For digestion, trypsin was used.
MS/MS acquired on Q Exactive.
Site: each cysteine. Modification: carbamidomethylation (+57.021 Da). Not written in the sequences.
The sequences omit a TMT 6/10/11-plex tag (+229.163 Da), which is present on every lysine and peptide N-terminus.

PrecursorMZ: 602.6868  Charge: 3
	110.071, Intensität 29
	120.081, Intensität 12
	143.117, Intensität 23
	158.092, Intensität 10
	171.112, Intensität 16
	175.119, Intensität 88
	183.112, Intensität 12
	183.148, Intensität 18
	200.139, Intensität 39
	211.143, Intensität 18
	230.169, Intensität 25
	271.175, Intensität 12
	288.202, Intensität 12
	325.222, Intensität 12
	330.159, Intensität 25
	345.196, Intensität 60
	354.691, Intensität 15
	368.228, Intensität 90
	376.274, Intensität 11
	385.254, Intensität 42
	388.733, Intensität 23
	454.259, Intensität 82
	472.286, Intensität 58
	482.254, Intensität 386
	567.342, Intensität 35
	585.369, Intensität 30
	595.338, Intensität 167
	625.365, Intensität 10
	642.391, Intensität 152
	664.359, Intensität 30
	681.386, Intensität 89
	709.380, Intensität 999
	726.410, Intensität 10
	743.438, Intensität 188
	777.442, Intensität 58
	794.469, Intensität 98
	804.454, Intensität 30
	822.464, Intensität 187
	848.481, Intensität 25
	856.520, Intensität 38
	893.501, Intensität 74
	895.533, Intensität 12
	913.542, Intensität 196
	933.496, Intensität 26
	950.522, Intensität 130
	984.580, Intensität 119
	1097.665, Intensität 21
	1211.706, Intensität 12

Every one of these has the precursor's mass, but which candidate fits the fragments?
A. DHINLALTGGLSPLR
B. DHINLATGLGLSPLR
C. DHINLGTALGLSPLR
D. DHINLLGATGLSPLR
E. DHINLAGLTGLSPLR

E
Matched b and y fragment ions: 16 for A, 16 for B, 14 for C, 15 for D and 19 for E.

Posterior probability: 99%
Fragment ions:
175.119 → y1+
288.202 → y2+
385.254 → y3+
472.286 → y4+
585.369 → y5+
642.391 → y6+
743.438 → y7+
856.520 → y8+
913.542 → y9+
984.580 → y10+
1097.665 → y11+
1211.706 → y12+
345.196 → b1+
482.254 → b2+
595.338 → b3+
709.380 → b4+
822.464 → b5+
893.501 → b6+
950.522 → b7+
158.092 → y1-NH3+
271.175 → y2-NH3+
368.228 → y3-NH3+
625.365 → y6-NH3+
726.410 → y7-NH3+
895.533 → y9-H2O+
804.454 → b5-H2O+
933.496 → b7-NH3+
454.259 → a2+
567.342 → a3+
681.386 → a4+
794.469 → a5+
143.117 → internal GL-CO
171.112 → internal GL
183.148 → internal PL-CO
211.143 → internal PL
110.071 → imm(H)
230.169 → intact tag